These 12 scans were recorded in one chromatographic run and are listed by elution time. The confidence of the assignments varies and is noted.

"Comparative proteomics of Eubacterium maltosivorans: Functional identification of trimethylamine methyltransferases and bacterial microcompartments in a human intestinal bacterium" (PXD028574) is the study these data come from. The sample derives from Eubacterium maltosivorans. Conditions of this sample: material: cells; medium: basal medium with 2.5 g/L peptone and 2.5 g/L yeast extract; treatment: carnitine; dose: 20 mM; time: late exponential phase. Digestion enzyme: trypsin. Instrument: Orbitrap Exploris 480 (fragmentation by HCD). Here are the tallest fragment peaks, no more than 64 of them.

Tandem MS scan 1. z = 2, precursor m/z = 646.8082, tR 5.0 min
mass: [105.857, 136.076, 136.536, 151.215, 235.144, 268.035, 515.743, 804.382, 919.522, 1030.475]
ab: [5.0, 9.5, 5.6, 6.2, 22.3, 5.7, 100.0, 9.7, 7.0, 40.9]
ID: YVPEDQKEER
Probability: 0.60
Matched peaks:
m/z 804.38: y6
m/z 1030.48: y8
m/z 515.74: y8(2+)
m/z 235.14: a2
m/z 136.08: immonium Y

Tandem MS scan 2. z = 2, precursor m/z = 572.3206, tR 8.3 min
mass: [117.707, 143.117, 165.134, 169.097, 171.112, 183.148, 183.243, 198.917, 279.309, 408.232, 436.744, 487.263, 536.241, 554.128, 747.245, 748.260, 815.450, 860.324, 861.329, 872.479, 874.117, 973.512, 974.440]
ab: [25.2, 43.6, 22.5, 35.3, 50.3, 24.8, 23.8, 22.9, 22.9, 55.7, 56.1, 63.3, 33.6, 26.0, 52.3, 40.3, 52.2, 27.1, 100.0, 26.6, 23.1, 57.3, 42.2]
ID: AVTGPGNRPFK
Probability: 0.85
Molecular formula: C51H82N16O14
Calculated monoisotopic mass: 1142.6196 Da
Mass error: +6.1 ppm
Matched peaks:
m/z 815.45: y7
m/z 408.23: y7(2+)
m/z 872.48: y8
m/z 436.74: y8(2+)
m/z 973.51: y9
m/z 487.26: y9(2+)
m/z 171.11: b2
m/z 143.12: a2

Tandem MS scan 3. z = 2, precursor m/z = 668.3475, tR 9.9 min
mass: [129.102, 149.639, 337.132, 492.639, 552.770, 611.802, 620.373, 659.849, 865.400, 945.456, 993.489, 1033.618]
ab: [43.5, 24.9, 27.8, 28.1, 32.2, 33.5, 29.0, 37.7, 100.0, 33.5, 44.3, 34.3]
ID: LTQKTEEDMIK
Probability: 0.90
Molecular formula: C56H98N14O21S
Calculated monoisotopic mass: 1334.6752 Da
Mass error: +3.9 ppm
Matched peaks:
m/z 865.40: y7
m/z 993.49: y8
m/z 611.80: y10(2+)
m/z 945.46: b8
m/z 129.10: y1-H2O
m/z 552.77: y9-NH3(2+)

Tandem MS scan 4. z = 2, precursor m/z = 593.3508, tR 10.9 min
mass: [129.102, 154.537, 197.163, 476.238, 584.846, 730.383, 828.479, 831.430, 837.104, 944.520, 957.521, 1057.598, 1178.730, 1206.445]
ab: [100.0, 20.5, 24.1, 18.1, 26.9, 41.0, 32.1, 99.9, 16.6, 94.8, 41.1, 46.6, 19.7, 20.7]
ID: KLLTGNEAIAR
Probability: 0.90
Molecular formula: C51H92N16O16
Calculated monoisotopic mass: 1184.6877 Da
Mass error: -0.6 ppm
Matched peaks:
m/z 730.38: y7
m/z 831.43: y8
m/z 944.52: y9
m/z 1057.60: y10
m/z 584.85: precursor-NH3(2+)

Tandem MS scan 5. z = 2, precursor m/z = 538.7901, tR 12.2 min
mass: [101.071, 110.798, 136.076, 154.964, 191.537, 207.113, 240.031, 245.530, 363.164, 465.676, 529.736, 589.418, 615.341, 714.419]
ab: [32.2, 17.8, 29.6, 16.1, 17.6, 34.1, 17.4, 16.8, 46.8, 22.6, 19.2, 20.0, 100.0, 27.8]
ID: AYQVPGGTVGK
Probability: 0.60
Matched peaks:
m/z 615.34: y7
m/z 714.42: y8
m/z 363.16: b3
m/z 207.11: a2
m/z 101.07: immonium Q
m/z 136.08: immonium Y

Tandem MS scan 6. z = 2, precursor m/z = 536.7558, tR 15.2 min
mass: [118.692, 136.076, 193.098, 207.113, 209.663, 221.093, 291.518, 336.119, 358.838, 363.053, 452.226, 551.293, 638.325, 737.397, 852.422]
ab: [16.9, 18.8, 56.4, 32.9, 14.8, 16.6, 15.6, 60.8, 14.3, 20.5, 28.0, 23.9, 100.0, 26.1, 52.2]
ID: GYDVSVYNR
Probability: 0.99
Molecular formula: C47H69N13O16
Calculated monoisotopic mass: 1071.4985 Da
Mass error: -1.4 ppm
Matched peaks:
m/z 452.23: y3
m/z 551.29: y4
m/z 638.33: y5
m/z 737.40: y6
m/z 852.42: y7
m/z 221.09: b2
m/z 336.12: b3
m/z 193.10: a2
m/z 136.08: immonium Y

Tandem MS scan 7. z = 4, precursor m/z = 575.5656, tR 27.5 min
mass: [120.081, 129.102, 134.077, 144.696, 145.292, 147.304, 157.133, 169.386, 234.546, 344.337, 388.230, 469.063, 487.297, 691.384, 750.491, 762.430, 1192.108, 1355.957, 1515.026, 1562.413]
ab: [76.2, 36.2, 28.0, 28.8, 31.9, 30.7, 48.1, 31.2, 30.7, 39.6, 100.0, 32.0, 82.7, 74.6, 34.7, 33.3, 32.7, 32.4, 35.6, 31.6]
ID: IATDIGKTPVQVNEAAGFVVNR
Probability: 0.60
Matched peaks:
m/z 388.23: y3
m/z 487.30: y4
m/z 691.38: y6
m/z 762.43: y7
m/z 157.13: a2
m/z 120.08: immonium F

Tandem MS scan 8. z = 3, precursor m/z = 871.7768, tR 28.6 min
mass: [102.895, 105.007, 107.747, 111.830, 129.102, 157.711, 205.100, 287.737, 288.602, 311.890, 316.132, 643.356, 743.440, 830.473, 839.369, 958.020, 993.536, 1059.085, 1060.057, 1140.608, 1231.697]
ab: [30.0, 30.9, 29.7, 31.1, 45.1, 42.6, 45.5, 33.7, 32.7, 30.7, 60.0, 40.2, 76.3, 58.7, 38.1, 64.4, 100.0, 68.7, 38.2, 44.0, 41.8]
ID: TMTYMAGAQSGAVIMGTAKPAVLTSR
Probability: 0.60
Matched peaks:
m/z 743.44: y7
m/z 1231.70: y12
m/z 958.02: y20(2+)
m/z 993.54: y21(2+)
m/z 1140.61: y23(2+)
m/z 316.13: b3-H2O
m/z 205.10: a2

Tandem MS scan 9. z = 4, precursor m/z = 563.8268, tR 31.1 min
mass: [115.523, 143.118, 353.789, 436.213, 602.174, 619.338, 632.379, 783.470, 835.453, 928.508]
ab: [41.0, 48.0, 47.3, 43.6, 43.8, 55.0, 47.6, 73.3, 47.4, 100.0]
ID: GLIISVTGDKDLKEPVLEAVR
Probability: 0.60
Matched peaks:
m/z 783.47: y7
m/z 835.45: y15(2+)
m/z 928.51: y17(2+)
m/z 619.34: y17(3+)
m/z 143.12: a2

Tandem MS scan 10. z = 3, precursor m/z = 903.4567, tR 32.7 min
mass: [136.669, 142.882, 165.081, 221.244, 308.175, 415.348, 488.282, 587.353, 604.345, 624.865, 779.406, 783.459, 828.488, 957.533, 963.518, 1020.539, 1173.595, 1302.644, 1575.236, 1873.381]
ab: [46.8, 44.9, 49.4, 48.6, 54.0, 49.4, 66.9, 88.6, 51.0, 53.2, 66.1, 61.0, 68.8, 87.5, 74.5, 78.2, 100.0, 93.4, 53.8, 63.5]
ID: IGEGHVSVIAGPCSVESEEQIVEIAR
Probability: 0.90
Molecular formula: C115H190N32O41S
Calculated monoisotopic mass: 2707.3487 Da
Mass error: -0.2 ppm
Matched peaks:
m/z 488.28: y4
m/z 587.35: y5
m/z 828.49: y7
m/z 957.53: y8
m/z 1173.60: y10
m/z 1302.64: y11
m/z 779.41: b8
m/z 963.52: b10
m/z 1020.54: b11

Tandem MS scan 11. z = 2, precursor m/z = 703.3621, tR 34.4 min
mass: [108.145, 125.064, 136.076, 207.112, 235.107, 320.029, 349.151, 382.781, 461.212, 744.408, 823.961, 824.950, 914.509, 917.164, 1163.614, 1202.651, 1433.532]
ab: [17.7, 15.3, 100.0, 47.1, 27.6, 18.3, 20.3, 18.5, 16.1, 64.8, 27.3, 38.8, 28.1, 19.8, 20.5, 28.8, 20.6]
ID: SAGEFGIPLEMVR
Probability: 0.60
Matched peaks:
m/z 744.41: y6
m/z 914.51: y8

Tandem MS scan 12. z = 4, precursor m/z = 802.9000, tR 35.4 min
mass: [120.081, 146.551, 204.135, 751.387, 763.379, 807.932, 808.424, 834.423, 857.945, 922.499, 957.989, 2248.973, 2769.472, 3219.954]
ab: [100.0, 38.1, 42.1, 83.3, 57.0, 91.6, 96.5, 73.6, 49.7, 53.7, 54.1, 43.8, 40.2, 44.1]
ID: KALEKAGLTIDDMDLVEANEAFAAQSCAVGK
Probability: 0.60
Matched peaks:
m/z 204.14: y2
m/z 763.38: y8
m/z 834.42: y9
m/z 751.39: b14(2+)
m/z 807.93: b15(2+)
m/z 120.08: immonium F